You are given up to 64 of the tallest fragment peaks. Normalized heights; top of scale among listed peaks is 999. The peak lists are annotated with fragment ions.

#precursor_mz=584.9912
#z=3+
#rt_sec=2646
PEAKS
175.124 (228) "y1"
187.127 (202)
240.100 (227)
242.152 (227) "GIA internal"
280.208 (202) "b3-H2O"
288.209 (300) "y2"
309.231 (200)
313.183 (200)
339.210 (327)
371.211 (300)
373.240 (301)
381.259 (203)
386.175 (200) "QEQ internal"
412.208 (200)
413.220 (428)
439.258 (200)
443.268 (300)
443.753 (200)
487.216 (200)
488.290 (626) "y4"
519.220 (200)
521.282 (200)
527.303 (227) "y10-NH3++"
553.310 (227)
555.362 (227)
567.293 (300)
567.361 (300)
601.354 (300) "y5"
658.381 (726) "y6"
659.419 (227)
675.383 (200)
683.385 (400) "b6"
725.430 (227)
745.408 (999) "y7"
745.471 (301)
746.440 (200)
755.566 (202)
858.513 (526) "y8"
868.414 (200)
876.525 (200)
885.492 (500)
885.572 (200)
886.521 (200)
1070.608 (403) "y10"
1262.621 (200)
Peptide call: AILQEQPDISGIAELR - very strong, 99%
Mods: none | Chemical formula: C76H129N21O26 | Error: +5.7 ppm | Share of listed intensity explained: 41% | Neutral mass: 1751.952 Da

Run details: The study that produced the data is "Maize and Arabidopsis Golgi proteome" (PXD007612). The study covers Arabidopsis thaliana and Zea mays. The peptides result from digestion with trypsin. Measured on TripleTOF 5600.